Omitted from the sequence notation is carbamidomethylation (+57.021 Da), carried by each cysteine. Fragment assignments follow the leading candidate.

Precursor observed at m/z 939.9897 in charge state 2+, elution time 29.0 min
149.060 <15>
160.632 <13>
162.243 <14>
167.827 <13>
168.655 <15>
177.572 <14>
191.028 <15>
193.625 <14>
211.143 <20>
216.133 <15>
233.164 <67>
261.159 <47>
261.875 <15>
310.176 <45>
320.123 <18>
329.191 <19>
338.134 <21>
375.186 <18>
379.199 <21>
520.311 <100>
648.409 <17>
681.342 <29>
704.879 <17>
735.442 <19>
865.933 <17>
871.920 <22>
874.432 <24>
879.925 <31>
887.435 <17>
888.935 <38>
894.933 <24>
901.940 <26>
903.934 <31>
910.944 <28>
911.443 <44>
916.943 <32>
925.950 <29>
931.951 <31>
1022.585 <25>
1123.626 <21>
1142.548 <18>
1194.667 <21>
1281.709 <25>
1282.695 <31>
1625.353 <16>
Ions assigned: 310.176 y2+, 520.311 y4+, 648.409 y5+, 735.442 y6+, 1022.585 y9+, 1123.626 y10+, 1194.667 y11+, 1281.709 y12+, 261.159 b2+, 233.164 a2+, 320.123 SSY-H2O internal, 338.134 SSY internal, 375.186 STVS internal
What it could be:
1. LFSSYSATSTVSKPIYK [confident, 99%]
Molecular formula: C87H135N19O27
Monoisotopic mass: 1877.9775 Da
Matched intensity: 39%
Bond coverage: 9 of 16
From protein: Uncharacterized protein (Fjoh_3246, A5FEV3)
Organism: Flavobacterium johnsoniae
Observed mass: 1877.965 Da
Residues the ladder does not order: L1-F2, S3-Y5, S9-V11, P14-I15, Y16-K17

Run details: Sample source (organism): Flavobacterium johnsoniae UW101. Conditions of this sample: strain: UW101; material: soluble fraction; extract: SDS-PAGE gel bands, trypsin digest. Digestion of the proteins employed trypsin. Recorded on Orbitrap Fusion Lumos.